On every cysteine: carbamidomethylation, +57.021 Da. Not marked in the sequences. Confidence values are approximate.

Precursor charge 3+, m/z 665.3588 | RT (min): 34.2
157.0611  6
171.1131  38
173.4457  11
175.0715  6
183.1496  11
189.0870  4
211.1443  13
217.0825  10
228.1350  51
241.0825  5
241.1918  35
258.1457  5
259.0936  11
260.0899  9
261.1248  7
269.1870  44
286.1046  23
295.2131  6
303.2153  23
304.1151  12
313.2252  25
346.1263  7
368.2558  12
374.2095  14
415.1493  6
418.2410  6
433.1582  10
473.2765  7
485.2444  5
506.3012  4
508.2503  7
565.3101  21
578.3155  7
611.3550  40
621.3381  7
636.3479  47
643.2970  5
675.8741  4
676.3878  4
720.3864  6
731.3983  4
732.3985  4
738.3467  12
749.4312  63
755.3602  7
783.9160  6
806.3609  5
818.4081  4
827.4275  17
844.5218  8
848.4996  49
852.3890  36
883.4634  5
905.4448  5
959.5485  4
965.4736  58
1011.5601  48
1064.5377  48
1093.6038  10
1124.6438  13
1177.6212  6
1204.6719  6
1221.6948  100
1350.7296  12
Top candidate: GLGISSEEPLYVLAFDRK
Estimated probability: 0.99
Competing matches: none in contention
Modified residues: none | Chemical formula: C91H144N22O28 | Monoisotopic mass: 1993.0520 Da | Explained intensity: 64% | Bond coverage: 14 of 17 | From protein: tRNA-specific 2-thiouridylase MnmA 1 (mnmA1, Q8R5X3) | Residues: 250-267 | Protein's organism: Fusobacterium nucleatum | Order not shown by the fragments: G1-L2, S6-E7, R17-K18
Fragment annotation: internal SS-H2O = 157.0611; b2 = 171.1131; internal SS = 175.0715; internal PL-CO = 183.1496; internal SE-CO = 189.0870; internal PL = 211.1443; internal SE = 217.0825; b3 = 228.1350; internal EE-H2O = 241.0825; internal GIS = 258.1457; internal EE = 259.0936; internal SSE-H2O = 286.1046; y2 = 303.2153; internal SSE = 304.1151; internal SEE = 346.1263; internal PLY = 374.2095; y3 = 418.2410; internal SSEE = 433.1582; internal PLYV = 473.2765; y4 = 565.3101; y10++ = 611.3550; y5 = 636.3479; y11++ = 675.8741; y12-H2O++ = 731.3983; y6-NH3 = 732.3985; y6 = 749.4312; b8-H2O = 755.3602; y13++ = 783.9160; y14++ = 827.4275; y7 = 848.4996; y8 = 1011.5601; y9 = 1124.6438; y10-NH3 = 1204.6719; y10 = 1221.6948; y11 = 1350.7296

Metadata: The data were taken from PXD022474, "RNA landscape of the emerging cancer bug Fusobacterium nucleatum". The sample originates from Fusobacterium nucleatum subsp. nucleatum ATCC 23726. Experimental condition: strain: ATCC 23726. The peptides result from digestion with trypsin. The spectra come from Orbitrap Fusion, and fragmentation was by HCD.